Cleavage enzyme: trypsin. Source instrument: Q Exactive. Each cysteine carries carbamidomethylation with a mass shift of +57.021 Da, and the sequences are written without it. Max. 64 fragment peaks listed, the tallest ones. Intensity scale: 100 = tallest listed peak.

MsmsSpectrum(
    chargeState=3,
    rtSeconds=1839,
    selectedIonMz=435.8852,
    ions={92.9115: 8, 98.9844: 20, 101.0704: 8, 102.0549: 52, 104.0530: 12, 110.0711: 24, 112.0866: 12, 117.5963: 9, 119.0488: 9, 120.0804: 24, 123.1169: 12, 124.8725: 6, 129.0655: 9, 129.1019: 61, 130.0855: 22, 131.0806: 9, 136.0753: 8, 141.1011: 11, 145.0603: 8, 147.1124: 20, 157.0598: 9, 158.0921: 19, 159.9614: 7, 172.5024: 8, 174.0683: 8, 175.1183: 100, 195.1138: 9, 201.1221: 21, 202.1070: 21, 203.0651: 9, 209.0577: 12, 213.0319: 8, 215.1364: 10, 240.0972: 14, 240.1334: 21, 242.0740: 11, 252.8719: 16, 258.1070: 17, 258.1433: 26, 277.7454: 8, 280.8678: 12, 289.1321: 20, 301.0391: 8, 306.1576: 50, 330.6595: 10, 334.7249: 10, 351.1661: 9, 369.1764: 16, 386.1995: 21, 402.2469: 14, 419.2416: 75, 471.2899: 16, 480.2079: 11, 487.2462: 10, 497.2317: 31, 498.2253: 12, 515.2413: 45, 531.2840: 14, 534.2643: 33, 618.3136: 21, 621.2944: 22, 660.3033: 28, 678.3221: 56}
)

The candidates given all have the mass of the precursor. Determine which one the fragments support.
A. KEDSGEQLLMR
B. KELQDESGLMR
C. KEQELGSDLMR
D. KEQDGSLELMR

Chosen: C (KEQELGSDLMR). The number of matched b and y ions is 4 for A, 4 for B, 9 for C and 5 for D.

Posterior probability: 99%
Assigned peaks: 101.0704 immonium Q | 102.0549 immonium E | 104.0530 immonium M | 112.0866 immonium R-NH3 | 145.0603 int. GS | 158.0921 y1-NH3 | 175.1183 y1 | 203.0651 int. SD | 240.0972 int. EQ-H2O | 240.1334 b2-H2O | 258.1070 int. EQ | 258.1433 b2 | 289.1321 y2-NH3 | 306.1576 y2 | 330.6595 y6-H2O(2+) | 369.1764 b3-NH3 | 386.1995 b3 | 419.2416 y3 | 487.2462 a4 | 497.2317 b4-H2O | 498.2253 b4-NH3 | 515.2413 b4 | 534.2643 y4 | 621.2944 y5 | 660.3033 y6-H2O | 678.3221 y6